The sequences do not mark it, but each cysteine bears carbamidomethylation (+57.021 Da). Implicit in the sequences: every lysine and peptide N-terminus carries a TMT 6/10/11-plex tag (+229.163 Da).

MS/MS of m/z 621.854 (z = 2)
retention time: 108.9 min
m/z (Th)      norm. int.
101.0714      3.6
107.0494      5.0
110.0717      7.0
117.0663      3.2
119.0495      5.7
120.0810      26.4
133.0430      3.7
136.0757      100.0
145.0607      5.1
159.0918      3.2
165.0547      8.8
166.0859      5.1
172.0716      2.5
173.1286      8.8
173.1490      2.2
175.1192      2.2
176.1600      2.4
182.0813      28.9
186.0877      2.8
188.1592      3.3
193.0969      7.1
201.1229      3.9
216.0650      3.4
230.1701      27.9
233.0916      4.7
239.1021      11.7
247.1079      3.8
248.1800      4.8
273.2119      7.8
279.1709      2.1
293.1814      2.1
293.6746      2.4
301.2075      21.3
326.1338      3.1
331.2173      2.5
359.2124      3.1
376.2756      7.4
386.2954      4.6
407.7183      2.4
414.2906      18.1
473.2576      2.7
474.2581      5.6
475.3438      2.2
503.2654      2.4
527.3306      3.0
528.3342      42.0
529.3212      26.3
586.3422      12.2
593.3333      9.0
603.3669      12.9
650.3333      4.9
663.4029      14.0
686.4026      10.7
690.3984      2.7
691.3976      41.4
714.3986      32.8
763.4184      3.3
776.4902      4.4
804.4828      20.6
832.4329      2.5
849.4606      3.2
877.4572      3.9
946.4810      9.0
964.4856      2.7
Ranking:
  AINYLISGY [0.99]
PTMs: only the fixed ones
Formula: C56[13C]4H92N11[15N]O16
Neutral mass: 1241.693 Da
Stretches of unproven order: none
Assignments: [(182.0813, "y1"), (239.1021, "y2"), (326.1338, "y3"), (301.2075, "b1"), (414.2906, "b2"), (528.3342, "b3"), (691.3976, "b4"), (804.4828, "b5"), (273.2119, "a1"), (386.2954, "a2"), (663.4029, "a4"), (776.4902, "a5"), (117.0663, "internal SG-CO"), (145.0607, "internal SG"), (173.1286, "internal IS-CO"), (201.1229, "internal IS"), (136.0757, "Imm-Y"), (230.1701, "intact tag")]

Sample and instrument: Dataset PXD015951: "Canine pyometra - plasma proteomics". Species: Canis lupus familiaris. Proteolysis: trypsin. The data come from Q Exactive Plus.